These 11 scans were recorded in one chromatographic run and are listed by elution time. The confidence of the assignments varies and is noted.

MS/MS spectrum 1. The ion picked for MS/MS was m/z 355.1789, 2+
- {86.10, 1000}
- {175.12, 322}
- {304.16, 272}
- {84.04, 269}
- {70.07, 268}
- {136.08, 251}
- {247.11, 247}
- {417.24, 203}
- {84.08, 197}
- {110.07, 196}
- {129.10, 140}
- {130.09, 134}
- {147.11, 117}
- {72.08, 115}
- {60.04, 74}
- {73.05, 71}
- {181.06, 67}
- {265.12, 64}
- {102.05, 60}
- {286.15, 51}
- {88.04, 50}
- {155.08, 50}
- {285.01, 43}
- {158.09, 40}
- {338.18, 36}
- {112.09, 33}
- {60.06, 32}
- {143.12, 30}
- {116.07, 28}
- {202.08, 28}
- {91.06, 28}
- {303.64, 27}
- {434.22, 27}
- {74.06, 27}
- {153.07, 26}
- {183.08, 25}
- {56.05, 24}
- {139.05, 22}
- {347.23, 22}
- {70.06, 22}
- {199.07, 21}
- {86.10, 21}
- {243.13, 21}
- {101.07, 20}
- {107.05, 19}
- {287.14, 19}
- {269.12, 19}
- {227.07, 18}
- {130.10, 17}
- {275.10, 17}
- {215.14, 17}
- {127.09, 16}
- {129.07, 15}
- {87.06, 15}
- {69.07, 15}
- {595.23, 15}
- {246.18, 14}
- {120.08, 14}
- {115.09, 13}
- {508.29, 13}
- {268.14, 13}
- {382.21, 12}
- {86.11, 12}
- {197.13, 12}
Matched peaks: none
Match: no reliable match

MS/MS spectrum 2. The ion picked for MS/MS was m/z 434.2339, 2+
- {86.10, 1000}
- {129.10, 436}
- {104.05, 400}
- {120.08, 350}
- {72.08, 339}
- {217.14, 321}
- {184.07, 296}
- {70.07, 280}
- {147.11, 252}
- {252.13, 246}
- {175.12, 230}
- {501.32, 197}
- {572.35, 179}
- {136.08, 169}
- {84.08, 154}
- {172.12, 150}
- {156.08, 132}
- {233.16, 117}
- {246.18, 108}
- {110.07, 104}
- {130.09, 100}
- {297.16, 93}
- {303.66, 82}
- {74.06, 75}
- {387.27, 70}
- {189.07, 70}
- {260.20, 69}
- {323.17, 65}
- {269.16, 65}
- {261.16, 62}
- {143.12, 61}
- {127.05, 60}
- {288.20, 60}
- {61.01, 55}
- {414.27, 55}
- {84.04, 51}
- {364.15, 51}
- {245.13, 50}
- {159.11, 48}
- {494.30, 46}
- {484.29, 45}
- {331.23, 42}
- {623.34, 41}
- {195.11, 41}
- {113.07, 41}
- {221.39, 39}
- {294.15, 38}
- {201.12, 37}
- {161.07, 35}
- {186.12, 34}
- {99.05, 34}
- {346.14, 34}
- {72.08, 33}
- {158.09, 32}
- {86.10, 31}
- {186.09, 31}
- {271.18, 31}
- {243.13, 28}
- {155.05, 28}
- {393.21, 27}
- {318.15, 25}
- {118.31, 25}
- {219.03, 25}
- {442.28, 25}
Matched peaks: imm E-H2O = 84.04; imm K-NH3 = 84.08; imm L/I = 86.10; imm M = 104.05; y1-H2O = 129.10; y1-NH3 = 130.09; imm Y = 136.08; y1 = 147.11; a2 = 217.14; b2 = 245.13; y2 = 260.20; y5-NH3^2 = 303.66; y3 = 331.23; internal EYA-H2O = 346.14; internal EYA = 364.15; y4 = 494.30; y5 = 623.34
Match: MLEYALK
Confidence in the match: highly likely
Modified residues: none | Calculated mass: 866.4572 Da

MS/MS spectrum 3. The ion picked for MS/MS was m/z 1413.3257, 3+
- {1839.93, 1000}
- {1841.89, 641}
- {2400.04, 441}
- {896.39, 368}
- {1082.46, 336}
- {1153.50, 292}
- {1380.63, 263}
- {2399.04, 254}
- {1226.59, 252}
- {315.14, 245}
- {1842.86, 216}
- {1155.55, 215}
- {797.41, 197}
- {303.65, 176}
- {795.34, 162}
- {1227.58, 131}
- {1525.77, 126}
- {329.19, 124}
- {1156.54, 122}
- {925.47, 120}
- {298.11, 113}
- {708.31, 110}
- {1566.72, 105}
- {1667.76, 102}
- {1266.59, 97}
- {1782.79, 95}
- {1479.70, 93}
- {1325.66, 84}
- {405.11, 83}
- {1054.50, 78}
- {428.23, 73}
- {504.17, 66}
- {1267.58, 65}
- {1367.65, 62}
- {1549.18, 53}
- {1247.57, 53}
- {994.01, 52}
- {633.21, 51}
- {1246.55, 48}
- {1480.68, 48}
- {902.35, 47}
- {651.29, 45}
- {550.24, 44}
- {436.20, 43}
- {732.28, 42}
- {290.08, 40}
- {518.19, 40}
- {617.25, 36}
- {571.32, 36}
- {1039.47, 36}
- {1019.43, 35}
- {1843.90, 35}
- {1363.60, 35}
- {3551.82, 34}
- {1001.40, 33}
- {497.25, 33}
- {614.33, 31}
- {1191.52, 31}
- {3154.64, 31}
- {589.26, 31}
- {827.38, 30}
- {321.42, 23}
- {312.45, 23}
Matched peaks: none
Match: unassigned

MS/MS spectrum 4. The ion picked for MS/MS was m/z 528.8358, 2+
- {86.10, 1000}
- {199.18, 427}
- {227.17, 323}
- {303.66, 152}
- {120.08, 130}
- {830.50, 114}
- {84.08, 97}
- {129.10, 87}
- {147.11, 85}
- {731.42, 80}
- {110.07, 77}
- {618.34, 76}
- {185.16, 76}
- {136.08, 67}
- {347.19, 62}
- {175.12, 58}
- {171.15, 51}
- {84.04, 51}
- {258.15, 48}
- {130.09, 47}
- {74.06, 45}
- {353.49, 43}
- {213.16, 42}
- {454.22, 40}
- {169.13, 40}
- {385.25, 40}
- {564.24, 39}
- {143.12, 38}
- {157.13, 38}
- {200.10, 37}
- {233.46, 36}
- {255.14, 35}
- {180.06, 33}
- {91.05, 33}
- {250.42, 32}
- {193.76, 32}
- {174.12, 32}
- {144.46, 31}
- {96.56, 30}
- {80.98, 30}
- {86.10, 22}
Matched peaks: imm E-H2O = 84.04; imm K-NH3 = 84.08; imm L/I = 86.10; y1-H2O = 129.10; y1-NH3 = 130.09; y1 = 147.11; internal LV-CO = 185.16; a2 = 199.18; internal LV = 213.16; b2 = 227.17; y2-H2O = 258.15; y3 = 347.19; y6 = 618.34; y7 = 731.42; y8 = 830.50
Match: LLVLSALAEK
Confidence in the match: highly likely
Modified residues: none | Calculated mass: 1055.6590 Da

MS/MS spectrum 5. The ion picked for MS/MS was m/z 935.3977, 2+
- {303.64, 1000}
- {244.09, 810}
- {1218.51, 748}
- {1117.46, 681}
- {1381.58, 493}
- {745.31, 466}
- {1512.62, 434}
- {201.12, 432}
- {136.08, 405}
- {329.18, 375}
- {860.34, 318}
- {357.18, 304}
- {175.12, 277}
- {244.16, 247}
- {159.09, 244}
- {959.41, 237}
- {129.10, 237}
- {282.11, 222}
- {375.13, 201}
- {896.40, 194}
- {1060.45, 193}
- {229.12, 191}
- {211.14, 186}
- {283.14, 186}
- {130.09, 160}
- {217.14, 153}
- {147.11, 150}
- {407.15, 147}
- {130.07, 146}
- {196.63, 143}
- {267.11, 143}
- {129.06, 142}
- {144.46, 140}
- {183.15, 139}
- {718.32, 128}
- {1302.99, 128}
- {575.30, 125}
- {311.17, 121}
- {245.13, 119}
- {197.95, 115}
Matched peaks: none
Match: unknown

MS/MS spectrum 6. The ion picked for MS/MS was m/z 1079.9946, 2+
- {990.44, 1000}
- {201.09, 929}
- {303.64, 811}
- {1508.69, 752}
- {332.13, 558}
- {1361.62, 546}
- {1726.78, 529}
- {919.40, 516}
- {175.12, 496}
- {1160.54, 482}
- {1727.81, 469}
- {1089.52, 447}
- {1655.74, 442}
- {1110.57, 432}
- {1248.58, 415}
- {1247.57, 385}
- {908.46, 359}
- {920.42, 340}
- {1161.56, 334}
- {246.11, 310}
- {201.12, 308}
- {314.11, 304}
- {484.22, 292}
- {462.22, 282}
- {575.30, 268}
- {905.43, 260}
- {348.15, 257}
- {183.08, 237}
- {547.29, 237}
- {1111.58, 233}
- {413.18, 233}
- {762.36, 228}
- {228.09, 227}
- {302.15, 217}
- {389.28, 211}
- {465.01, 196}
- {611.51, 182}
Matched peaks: none
Match: no peptide assigned

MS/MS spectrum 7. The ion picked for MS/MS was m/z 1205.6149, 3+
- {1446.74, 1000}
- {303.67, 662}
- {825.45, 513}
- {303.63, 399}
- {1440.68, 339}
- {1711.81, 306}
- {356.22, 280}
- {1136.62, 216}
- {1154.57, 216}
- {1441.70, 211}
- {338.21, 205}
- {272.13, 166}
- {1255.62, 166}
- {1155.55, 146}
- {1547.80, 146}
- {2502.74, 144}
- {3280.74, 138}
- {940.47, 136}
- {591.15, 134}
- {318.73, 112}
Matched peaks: none
Match: none found

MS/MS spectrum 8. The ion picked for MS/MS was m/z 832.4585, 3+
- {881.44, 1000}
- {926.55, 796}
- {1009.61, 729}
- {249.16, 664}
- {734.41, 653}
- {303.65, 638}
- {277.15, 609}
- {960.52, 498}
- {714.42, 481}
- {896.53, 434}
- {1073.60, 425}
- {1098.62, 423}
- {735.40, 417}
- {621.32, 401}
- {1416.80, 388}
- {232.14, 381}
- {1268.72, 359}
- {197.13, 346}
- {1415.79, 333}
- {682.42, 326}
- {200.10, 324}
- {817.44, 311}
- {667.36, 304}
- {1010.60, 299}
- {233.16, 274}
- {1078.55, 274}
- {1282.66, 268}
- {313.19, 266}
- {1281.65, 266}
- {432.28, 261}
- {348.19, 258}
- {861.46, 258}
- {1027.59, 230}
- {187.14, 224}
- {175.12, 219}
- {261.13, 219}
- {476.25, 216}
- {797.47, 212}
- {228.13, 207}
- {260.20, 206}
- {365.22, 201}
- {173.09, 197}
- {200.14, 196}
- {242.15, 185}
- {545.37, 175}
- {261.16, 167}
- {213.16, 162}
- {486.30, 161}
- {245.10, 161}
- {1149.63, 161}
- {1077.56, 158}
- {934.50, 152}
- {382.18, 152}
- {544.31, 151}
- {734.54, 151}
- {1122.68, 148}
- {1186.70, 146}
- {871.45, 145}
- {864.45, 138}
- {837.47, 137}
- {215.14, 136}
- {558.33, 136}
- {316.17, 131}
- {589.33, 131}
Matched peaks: none
Match: none found
A peptide near this m/z would explain some peaks: KYETVIM[Oxidation]PVFGIATPFHIATIK [z=3] - y2 = 260.20; y4 = 432.28; y5 = 545.37; b5 = 621.32; y6 = 682.42; b6 = 734.41; b7 = 881.44; y8 = 926.55; y9 = 1027.59; b9 = 1077.56; b11 = 1281.65

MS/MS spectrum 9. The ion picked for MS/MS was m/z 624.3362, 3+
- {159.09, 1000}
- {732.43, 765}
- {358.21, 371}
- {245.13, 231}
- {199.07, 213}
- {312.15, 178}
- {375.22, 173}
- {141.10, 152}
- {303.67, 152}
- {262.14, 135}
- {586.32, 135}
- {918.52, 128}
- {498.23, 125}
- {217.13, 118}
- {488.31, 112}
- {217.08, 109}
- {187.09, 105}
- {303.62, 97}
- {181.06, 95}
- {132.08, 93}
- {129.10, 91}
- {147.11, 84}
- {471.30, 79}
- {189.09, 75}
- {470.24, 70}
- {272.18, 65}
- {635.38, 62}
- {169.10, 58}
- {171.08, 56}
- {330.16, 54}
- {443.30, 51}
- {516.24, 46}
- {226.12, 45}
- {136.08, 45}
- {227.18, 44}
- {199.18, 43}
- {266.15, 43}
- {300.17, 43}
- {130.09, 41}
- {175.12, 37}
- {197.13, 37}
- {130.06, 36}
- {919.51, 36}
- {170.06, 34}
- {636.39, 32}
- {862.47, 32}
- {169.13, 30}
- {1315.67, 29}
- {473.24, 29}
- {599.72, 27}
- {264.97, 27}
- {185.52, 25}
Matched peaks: none
Match: no confident match

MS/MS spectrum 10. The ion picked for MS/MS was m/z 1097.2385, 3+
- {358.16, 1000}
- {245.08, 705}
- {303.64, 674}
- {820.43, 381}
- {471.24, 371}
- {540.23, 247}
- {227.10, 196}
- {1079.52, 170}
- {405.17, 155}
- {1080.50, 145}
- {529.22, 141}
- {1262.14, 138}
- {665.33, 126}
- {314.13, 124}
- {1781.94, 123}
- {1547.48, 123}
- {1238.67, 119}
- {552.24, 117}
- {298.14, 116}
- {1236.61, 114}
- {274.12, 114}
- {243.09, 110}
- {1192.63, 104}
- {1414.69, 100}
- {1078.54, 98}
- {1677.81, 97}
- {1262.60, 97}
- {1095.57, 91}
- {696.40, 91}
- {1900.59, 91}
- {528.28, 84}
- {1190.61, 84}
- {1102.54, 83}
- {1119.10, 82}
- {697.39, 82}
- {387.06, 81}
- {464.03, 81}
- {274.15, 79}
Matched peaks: none
Match: unknown

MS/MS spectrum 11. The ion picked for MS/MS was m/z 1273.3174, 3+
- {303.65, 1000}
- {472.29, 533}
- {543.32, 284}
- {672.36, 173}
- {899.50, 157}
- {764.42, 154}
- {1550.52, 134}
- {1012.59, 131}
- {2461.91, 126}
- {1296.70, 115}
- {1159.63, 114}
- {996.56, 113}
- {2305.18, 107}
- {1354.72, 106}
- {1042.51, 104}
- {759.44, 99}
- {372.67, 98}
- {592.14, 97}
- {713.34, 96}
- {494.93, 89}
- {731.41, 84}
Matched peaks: none
Match: no reliable match

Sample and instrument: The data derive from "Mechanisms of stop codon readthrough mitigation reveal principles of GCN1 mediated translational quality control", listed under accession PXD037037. Organisms in this study: Caenorhabditis elegans and Homo sapiens. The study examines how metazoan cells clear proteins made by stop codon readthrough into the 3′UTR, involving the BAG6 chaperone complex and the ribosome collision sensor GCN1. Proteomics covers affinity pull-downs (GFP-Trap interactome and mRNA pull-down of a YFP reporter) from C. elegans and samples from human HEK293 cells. The protease used was trypsin. The spectra come from Q Exactive HF, and fragmentation was by HCD.